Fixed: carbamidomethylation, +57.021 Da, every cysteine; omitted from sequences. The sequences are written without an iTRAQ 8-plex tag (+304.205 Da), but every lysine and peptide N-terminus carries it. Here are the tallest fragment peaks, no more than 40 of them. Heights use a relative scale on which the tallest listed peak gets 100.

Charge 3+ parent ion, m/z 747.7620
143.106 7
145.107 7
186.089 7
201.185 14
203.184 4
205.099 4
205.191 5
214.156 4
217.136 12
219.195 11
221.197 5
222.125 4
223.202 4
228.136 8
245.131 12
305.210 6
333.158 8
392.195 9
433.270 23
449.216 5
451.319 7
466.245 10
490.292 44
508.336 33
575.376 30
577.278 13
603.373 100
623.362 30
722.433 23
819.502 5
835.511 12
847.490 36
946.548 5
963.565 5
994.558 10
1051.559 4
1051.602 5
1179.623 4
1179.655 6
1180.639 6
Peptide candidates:
  QGIPFFGQVQLVDGK [0.99]
Mods: only the fixed ones; Molecular formula: C90[13C]14H165N25[15N]2O27; Calculated monoisotopic mass: 2240.2779 Da; Mass error: -6.1 ppm; Backbone bonds with an ion: 13 of 14; Protein's organism: Felis catus; Measured neutral mass: 2240.264 Da; Stretches of unproven order: P4-F5
Peaks accounted for:
143.106 7 n/a
145.107 7 n/a
186.089 7 n/a
201.185 14 n/a
203.184 4 n/a
205.099 4 n/a
205.191 5 n/a
214.156 4 n/a
217.136 12 n/a
219.195 11 n/a
221.197 5 n/a
222.125 4 n/a
223.202 4 n/a
228.136 8 n/a
245.131 12 n/a
305.210 6 tag ion
333.158 8 n/a
392.195 9 int PFF
433.270 23 b1
449.216 5 int PFFG
451.319 7 y1
466.245 10 n/a
490.292 44 b2
508.336 33 y2
575.376 30 a3
577.278 13 int PFFGQ
603.373 100 b3
623.362 30 y3
722.433 23 y4
819.502 5 a5
835.511 12 y5
847.490 36 b5
946.548 5 y6-17
963.565 5 y6
994.558 10 b6
1051.559 4 n/a
1051.602 5 b7
1179.623 4 n/a
1179.655 6 b8
1180.639 6 n/a

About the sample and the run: The sample was obtained from Felis catus. For digestion, trypsin was used. The data come from TripleTOF 5600.